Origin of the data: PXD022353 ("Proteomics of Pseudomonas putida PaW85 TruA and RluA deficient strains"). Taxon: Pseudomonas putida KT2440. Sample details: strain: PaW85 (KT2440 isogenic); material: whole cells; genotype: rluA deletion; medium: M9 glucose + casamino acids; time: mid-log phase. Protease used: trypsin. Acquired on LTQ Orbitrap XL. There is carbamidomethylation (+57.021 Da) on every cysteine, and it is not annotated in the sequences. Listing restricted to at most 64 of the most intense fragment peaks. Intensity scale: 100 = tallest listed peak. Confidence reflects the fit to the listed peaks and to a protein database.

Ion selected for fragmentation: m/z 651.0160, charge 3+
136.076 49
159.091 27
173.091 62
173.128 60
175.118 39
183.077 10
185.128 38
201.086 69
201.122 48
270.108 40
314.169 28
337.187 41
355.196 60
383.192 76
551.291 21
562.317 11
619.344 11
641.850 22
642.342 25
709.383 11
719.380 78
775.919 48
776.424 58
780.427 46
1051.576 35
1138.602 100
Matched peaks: y5 at 562.317, y6 +F at 709.383, y6²⁺ at 355.196, y7 +A at 780.427, y10 +GTI at 1051.576, y11 +S at 1138.602, y12²⁺ +V at 619.344, y14²⁺ +AE at 719.380, y15²⁺ +L at 775.919, b2 +EA at 201.086, b2-H2O at 183.077, b3-H2O at 270.108, b4-H2O at 383.192, a2 at 173.091, int SI-CO at 173.128, int LA at 185.128, int SI at 201.122, int LAE at 314.169, y15²⁺+i at 776.424
Likeliest peptide: EASILAEVSGTIAFGKETK
Certainty: high, 99%
Modifications: none
Chemical formula: C86H143N21O30
Precursor mass error: -2.5 ppm
Bond coverage: 9 of 18
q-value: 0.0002
Protein match: DNA-directed RNA polymerase subunit beta' (rpoC, Q88QP1)
Protein positions: 1152-1170
Protein's organism: Pseudomonas putida